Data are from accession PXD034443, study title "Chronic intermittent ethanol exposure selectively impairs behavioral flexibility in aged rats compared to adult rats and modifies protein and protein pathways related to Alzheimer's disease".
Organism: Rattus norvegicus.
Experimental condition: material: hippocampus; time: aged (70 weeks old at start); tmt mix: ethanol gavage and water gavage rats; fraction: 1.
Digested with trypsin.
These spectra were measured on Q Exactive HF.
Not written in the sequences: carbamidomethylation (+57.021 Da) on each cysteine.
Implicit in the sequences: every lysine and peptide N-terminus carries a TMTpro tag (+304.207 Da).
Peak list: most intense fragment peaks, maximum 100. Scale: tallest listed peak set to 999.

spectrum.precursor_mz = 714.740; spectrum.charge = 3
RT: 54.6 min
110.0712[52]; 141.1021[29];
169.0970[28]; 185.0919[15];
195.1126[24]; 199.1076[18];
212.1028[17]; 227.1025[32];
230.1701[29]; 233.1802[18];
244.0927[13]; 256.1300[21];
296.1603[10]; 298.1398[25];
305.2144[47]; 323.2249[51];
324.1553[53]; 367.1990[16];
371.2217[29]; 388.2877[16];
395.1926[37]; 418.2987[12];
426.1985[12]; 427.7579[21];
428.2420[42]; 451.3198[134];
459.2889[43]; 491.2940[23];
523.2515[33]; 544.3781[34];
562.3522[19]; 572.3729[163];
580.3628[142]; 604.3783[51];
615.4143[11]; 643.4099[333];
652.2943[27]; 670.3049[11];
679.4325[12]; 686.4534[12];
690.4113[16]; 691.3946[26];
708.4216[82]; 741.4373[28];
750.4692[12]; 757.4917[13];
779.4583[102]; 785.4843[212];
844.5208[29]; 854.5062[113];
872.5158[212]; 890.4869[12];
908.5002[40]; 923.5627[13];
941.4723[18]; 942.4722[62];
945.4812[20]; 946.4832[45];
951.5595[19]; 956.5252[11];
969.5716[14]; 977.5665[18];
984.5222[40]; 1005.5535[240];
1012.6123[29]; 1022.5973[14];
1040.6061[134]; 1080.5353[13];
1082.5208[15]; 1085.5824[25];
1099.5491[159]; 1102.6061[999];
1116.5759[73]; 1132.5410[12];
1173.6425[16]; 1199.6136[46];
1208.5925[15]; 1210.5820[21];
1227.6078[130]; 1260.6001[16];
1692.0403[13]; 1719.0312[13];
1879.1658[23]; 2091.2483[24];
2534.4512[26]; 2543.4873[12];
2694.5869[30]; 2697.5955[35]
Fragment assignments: {"1102.6061": "y7", "643.4099": "b4", "1005.5535": "y6", "872.5158": "b7", "785.4843": "b6", "572.3729": "b3", "580.3628": "y2", "1040.6061": "b9", "451.3198": "y1", "854.5062": "b7-18", "779.4583": "y4", "708.4216": "y3", "324.1553": "internal PPE", "305.2144": "intact tag", "459.2889": "b2", "908.5002": "y5", "395.1926": "internal APPE", "544.3781": "a3", "523.2515": "internal PPEAQ", "227.1025": "internal PE", "141.1021": "internal PA-28", "1012.6123": "a9", "844.5208": "a7", "169.0970": "internal PA", "652.2943": "internal PPEAQE", "691.3946": "y3-17", "298.1398": "internal PEA", "1085.5824": "y7-17", "195.1126": "internal PP", "256.1300": "internal ASP", "951.5595": "b8-18", "562.3522": "y2-18", "199.1076": "internal PE-28", "1173.6425": "y8", "690.4113": "y3-18", "185.0919": "internal SP", "1022.5973": "b9-18", "969.5716": "b8", "757.4917": "a6", "890.4869": "y5-18", "426.1985": "internal PEAQ", "615.4143": "a4"}
Candidates, best first: {"PGLAAASPAPPEAQEK": 0.99}
Modified residues: only the fixed ones | Bonds covered: 13 of 15 | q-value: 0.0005 | Taxon: Rattus norvegicus | Neutral mass: 2141.198 Da